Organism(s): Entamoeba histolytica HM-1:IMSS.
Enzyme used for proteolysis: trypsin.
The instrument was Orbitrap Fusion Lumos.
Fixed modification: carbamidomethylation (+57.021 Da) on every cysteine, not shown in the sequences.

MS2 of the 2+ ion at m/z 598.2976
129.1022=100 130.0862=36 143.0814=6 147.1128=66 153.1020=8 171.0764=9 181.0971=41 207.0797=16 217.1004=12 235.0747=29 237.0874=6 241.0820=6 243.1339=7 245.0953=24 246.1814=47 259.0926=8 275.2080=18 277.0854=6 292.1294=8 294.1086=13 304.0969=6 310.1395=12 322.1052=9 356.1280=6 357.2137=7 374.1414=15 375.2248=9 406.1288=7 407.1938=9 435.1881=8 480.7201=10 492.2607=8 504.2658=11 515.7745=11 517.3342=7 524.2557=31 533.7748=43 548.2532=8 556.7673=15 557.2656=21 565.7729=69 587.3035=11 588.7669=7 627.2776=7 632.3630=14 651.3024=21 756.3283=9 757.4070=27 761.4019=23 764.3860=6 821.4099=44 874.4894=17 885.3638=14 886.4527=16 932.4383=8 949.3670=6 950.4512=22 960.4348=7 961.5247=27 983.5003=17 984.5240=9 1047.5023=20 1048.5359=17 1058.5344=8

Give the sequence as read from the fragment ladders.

The 2+ precursor ion, m/z 598.2976, has neutral mass 1194.581 Da.

Beginning at water plus a proton (19.018), read the y ions from the C-terminus:
y1 147.1128: +128.0950 = K
y2 275.2080: +128.0952 = K
y4 517.3342: +242.1262 = possibly E + L/I, or K + N (order not shown)
y5 632.3630: +115.0288 = D
y6 761.4019: +129.0389 = E
y7 874.4894: +113.0875 = L/I
y8 961.5247: +87.0353 = S
End of the y ladder to MH+: 234.06 = possibly M(+15.99) + S (order not shown)

Take a proton (1.007) as the start and read the b series from the N-terminus:
b2 235.0747: +234.0674 = possibly M(+15.99) + S (order not shown)
b3 322.1052: +87.0305 = S
b4 435.1881: +113.0829 = L/I

What the steps support is <gap 234.0674>SLED<gap 242.1262>KK; they leave the rest open. L is written for L/I.

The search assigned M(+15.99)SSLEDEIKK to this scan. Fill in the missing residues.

Gap 234.0674 -> M(+15.99)S (234.067)
Gap 242.1262 -> EI (242.127)
Whole peptide: calculated 1194.580 Da, measured 1194.581.

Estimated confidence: firm, 99%
Annotated peaks: 129.1022: y(1)-18, 130.0862: y(1)-17, 147.1128: y(1), 171.0764: b(2)-64, 207.0797: a(2), 235.0747: b(2), 275.2080: y(2), 294.1086: a(3), 304.0969: b(3)-18, 322.1052: b(3), 407.1938: a(4), 435.1881: b(4), 515.7745: y(9)-18^2, 517.3342: y(4), 632.3630: y(5), 761.4019: y(6), 874.4894: y(7), 961.5247: y(8), 1048.5359: y(9)
Looks chimeric with: M(+15.99)PEGLM(+15.99)EEVK/2 at m/z 597.77, with 245.0953: b(2), 246.1814: y(2), 375.2248: y(3), 504.2658: y(4), 651.3024: y(5), 764.3860: y(6), 821.4099: y(7), 949.3670: b(8), 950.4512: y(8), 1047.5023: y(9)